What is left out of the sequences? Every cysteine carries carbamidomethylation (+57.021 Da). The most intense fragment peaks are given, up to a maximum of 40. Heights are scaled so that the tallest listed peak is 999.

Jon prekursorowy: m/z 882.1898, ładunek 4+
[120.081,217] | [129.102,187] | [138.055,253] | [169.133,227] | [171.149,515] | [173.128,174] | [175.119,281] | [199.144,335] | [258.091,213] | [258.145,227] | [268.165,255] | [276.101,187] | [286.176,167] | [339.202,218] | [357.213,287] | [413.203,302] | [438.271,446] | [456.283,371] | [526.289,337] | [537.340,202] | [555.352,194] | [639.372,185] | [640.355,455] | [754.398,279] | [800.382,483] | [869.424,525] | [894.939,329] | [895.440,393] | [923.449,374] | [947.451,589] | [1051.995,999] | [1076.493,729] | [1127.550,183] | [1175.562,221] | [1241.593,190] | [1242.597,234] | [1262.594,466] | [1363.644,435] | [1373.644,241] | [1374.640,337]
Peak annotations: 175.119: y1 +R, 640.355: y6, 800.382: y7 +C, 947.451: y8 +F, 1076.493: y9 +E, 1175.562: y10 +V, 1262.594: y11 +S, 1363.644: y12 +T, 894.939: y17 2+, 923.449: y18 2+ +G, 1051.995: y20 2+ +PC, 199.144: b2 +VV, 286.176: b3 +S, 456.283: b5 +IG, 555.352: b6 +V, 268.165: b3-H2O, 438.271: b5-H2O, 537.340: b6-H2O, 171.149: a2, 258.091: internal-PC, 258.145: internal-SIG, 357.213: internal-VSIG, 413.203: internal-PVSE, 526.289: internal-PVSEL, 639.372: internal-PVSELL, 120.081: imm(F), 895.440: y17 2+ M+1
Peptide call: VVSIGVPVSELLDDPCGPAGSLTSVEFCGGTHLR
Confidence: 90%
Mods: only the fixed ones
Cleavages seen: 15 of 33
Taxon: Mus musculus

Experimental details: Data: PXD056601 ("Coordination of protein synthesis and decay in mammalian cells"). Organism of origin: Mus musculus. Proteolysis: trypsin. Fragment spectra were generated by HCD and measured on Orbitrap Exploris 480.